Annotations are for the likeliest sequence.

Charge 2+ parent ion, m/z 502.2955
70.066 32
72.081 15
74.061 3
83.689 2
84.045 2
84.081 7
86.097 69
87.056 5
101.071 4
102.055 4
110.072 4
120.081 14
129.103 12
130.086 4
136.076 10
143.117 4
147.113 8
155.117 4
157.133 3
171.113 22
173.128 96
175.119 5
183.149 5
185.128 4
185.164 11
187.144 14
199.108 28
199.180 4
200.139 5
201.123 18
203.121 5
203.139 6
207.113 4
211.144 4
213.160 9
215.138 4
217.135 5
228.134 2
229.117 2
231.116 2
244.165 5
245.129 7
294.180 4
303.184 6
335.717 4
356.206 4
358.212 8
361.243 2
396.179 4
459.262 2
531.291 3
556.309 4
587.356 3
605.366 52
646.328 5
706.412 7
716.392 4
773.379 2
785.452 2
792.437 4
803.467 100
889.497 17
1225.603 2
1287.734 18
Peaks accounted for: 803.467: y_7; 173.128: a_2; 86.097: imm L/I; 605.366: y_5; 70.066: imm P; 199.108: int(PT); 171.113: int(PT-CO); 201.123: b_2; 187.144: int(LT-CO); 120.081: imm F; 129.103: y_1-H2O; 358.212: int(PFL); 147.113: y_1; 706.412: y_6; 245.129: int(PF); 84.081: imm K-NH3; 303.184: y_5^2; 217.135: int(PF-CO); 183.149: int(IP-CO); 130.086: y_1-NH3; 215.138: int(LT); 294.180: y_5-H2O^2; 556.309: int(PTPFL); 211.144: int(IP); 587.356: y_5-H2O; 74.061: imm T; 785.452: y_7-H2O; 459.262: int(TPFL); 361.243: y_3
Best candidate: SIPTPFLTK
Match probability: 99%
Mods: none
Theoretical neutral mass: 1002.5750 Da
Explained intensity: 74%
Bond coverage: 5 of 8
Observed mass: 1002.576 Da
Order taken from the database: S1-I2, P5-F6, L7-T8

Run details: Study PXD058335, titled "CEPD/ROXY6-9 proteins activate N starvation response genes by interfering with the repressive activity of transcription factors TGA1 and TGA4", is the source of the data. Sample: Arabidopsis thaliana. Sample details: strain: Col-0; material: root; treatment: biotin 150 µM, 1 h; extract: streptavidin pull-down of biotinylated proteins. Protease used: trypsin. MS/MS acquired on Q Exactive HF. Charge deconvolution was applied to those fragments whose charge was readable.